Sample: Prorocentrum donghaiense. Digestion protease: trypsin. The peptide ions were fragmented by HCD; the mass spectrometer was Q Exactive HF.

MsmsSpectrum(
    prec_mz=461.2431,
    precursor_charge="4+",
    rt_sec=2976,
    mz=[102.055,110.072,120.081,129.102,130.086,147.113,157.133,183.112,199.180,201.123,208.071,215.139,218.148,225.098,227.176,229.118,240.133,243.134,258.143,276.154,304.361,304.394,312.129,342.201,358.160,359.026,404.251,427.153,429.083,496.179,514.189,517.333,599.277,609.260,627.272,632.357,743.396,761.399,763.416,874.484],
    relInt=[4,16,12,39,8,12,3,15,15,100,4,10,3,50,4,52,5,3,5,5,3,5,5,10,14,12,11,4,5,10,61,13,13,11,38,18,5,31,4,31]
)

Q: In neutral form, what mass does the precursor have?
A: 1840.943 Da. Working: subtract the proton mass 1.00728 from the m/z, then multiply by 4.

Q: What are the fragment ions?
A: 102.055 [immonium E]; 110.072 [immonium H]; 129.102 [y1-H2O]; 130.086 [y1-NH3]; 147.113 [y1]; 199.180 [internal IL-CO]; 201.123 [internal DI-CO]; 215.139 [internal LE-CO]; 225.098 [b2]; 227.176 [internal IL]; 229.118 [internal DI]; 243.134 [internal LE]; 258.143 [y2-H2O]; 276.154 [y2]; 312.129 [b3]; 342.201 [internal DIL]; 358.160 [internal LED]; 404.251 [y3]; 427.153 [internal HSSD]; 496.179 [b5-H2O]; 514.189 [b5]; 517.333 [y4]; 599.277 [a6]; 609.260 [b6-H2O]; 627.272 [b6]; 632.357 [y5]; 743.396 [y6-H2O]; 761.399 [y6]; 874.484 [y7]

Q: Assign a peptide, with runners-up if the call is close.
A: SHSSDILDLLEDLKEK, very strong

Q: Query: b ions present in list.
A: b2, b3, b5 and b6.

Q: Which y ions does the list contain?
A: y1, y2, y3, y4, y5, y6 and y7.

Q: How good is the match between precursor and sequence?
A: theoretical_mz=461.2427; error=+0.8 ppm.